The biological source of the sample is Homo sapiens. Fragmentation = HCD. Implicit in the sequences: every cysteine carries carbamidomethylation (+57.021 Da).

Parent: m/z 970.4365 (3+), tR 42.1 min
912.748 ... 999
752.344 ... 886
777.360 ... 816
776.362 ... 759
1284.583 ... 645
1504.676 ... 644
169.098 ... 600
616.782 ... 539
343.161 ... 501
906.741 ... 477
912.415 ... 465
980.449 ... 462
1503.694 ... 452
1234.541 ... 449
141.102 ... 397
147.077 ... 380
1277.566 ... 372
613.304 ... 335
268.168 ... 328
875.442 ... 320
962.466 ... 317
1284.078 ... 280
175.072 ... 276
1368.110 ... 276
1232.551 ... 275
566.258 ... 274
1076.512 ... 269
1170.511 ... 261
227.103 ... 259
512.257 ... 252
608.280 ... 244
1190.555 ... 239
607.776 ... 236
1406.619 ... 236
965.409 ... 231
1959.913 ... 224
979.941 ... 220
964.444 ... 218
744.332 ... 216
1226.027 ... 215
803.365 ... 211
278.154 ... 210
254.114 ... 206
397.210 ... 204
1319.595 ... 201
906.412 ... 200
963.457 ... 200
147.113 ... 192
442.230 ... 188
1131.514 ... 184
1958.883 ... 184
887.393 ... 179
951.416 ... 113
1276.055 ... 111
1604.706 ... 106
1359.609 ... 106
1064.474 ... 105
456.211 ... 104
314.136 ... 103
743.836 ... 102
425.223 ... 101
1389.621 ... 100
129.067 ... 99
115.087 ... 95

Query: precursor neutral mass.
Neutral mass = 3 × (m/z − 1.00728) = 2908.288 Da.

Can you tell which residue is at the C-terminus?
K (lysine).

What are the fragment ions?
912.748,y24(3+)+i
752.344,b14(2+)
776.362,y6
1284.583,y22(2+)+i
169.098,internal-PA
343.161,b4
912.415,y24(3+)
980.449,y17(2+)+i
1503.694,b14
1234.541,y21(2+)
141.102,internal-PA-CO
147.077,a2
613.304,y5
268.168,internal-PAV
875.442,y7
962.466,y8
1284.078,y22(2+)
175.072,b2
1368.110,y24(2+)
1076.512,y9
227.103,internal-PE
512.257,y4
1190.555,y10
1406.619,b13
965.409,b18-H2O(2+)
979.941,y17(2+)
964.444,p-H2O(3+)
1226.027,y21-NH3(2+)
278.154,y2
254.114,b3-H2O
397.210,internal-PAVE
1319.595,y23(2+)
147.113,y1
442.230,b5
1958.883,y17
951.416,b9
1359.609,y24-NH3(2+)
456.211,internal-PQET
314.136,internal-PES
743.836,b14-NH3(2+)
425.223,y3
1389.621,y12-NH3

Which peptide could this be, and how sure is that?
{"SSPAVENEHPQETPESNNSVYTSFMK": "99%"}